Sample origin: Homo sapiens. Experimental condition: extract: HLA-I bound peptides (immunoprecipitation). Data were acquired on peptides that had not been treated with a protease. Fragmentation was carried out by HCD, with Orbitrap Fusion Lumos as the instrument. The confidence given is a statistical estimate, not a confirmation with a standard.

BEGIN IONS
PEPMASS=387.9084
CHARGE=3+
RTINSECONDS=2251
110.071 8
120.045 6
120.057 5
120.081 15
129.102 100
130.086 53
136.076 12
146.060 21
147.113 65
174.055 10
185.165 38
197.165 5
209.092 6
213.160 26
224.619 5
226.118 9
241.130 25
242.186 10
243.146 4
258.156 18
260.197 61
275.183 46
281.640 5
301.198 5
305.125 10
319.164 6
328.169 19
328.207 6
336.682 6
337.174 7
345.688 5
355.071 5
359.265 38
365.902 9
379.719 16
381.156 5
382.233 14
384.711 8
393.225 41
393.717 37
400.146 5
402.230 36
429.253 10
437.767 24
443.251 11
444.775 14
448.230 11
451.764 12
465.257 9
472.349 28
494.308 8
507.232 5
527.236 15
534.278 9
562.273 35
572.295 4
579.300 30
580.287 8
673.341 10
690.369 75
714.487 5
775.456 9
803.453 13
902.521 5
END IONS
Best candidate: SFRGNKIVLK
Reliability: 99%
Mods: none | Chemical formula: C53H92N16O13 | Calculated monoisotopic mass: 1160.7030 Da | Share of listed intensity explained: 67% | Source protein: Nuclear pore complex-interacting protein family member B4 (NPIPB4, C9JG80)
Assigned peaks: 120.081 immonium F, 129.102 y1-H2O, 130.086 y1-NH3, 147.113 y1, 185.165 IV-CO internal, 213.160 IV internal, 224.619 b4++, 242.186 y2-H2O, 243.146 NK internal, 260.197 y2, 281.640 b5++, 336.682 b6-H2O++, 337.174 b6-NH3++, 345.688 b6++, 359.265 y3, 382.233 prec-NH3+++, 393.225 b7-H2O++, 393.717 b7-NH3++, 402.230 b7++, 443.251 b8-NH3++, 448.230 b4, 451.764 b8++, 472.349 y4, 534.278 a5, 562.273 b5, 673.341 b6-NH3, 690.369 b6, 714.487 y6, 775.456 a7, 803.453 b7, 902.521 b8